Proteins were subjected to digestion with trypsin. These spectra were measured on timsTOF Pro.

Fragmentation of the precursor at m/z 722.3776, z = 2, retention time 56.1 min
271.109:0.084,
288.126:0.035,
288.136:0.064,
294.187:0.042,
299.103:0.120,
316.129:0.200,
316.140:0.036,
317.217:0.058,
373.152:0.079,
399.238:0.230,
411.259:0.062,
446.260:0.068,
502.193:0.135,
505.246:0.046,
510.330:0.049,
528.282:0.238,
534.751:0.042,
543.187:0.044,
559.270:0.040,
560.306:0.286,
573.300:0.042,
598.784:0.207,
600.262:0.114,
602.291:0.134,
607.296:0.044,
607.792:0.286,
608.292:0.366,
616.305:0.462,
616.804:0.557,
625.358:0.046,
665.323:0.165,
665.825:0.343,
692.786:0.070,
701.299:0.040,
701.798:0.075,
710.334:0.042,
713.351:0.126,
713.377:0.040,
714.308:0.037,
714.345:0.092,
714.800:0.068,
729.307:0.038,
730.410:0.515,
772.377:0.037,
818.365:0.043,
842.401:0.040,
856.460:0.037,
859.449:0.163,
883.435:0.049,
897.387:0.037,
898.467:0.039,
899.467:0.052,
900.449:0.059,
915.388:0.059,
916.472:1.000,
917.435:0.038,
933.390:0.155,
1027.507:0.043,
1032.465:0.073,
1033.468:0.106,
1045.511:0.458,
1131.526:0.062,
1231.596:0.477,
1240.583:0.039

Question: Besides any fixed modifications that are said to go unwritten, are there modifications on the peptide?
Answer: None.

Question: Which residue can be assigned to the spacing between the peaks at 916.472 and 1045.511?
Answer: Here the gap is 129.039, a match for glutamate (E) with its residue mass of 129.043.

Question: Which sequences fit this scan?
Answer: IVWEGEGINEIGK (0.99)

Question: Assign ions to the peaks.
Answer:
317.217	y3
446.260	y4
560.306	y5
730.410	y7
859.449	y8
916.472	y9
1045.511	y10
1231.596	y11
616.305	y11++
665.825	y12++
399.238	b3
528.282	b4
714.345	b6
898.467	y9-H2O
1027.507	y10-H2O
607.296	y11-H2O++
607.792	y11-NH3++
713.377	precursor-H2O++
288.136	internal-WE-CO
316.129	internal-WE
373.152	internal-WEG
502.193	internal-WEGE
608.292	y11-NH3++ iso1
616.804	y11++ iso1

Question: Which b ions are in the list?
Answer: b3, b4 and b6.